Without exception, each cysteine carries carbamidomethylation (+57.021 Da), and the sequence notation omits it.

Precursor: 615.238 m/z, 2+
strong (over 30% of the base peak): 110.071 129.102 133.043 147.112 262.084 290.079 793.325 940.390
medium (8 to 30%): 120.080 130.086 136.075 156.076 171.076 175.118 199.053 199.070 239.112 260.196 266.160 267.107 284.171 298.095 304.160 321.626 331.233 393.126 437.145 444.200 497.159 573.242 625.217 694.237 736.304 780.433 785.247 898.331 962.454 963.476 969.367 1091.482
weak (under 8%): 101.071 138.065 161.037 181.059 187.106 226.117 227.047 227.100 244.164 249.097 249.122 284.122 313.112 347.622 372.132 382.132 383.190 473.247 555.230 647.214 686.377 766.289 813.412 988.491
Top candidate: CEFGYECHK
ID confidence: 99%
Modified residues: only the fixed ones | Molecular formula: C52H72N14O17S2 | Share of listed intensity explained: 56% | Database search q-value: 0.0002 | From protein: Neurogenic locus Notch protein-like (LOC116301281, A0A6P8II06) | Position in protein: 377-385 | Observed mass: 1228.461 Da
Fragment annotation: [(110.07, "imm H"), (120.08, "imm F"), (129.10, "y1-H2O"), (130.09, "y1-NH3"), (133.04, "a1"), (136.08, "imm Y"), (147.11, "y1"), (262.08, "a2"), (266.16, "y2-H2O"), (284.17, "y2"), (290.08, "b2"), (298.10, "int CH"), (437.15, "b3"), (444.20, "y3"), (555.23, "y4-H2O"), (573.24, "y4"), (736.30, "y5"), (793.33, "y6"), (940.39, "y7")]

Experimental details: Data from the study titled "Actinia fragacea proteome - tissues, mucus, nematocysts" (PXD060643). The sample was sourced from Actinia fragacea. The sample: extract: SDT buffer protein extract, trypsin digest. Protease for the digest: trypsin. The instrument in this experiment was Q Exactive HF.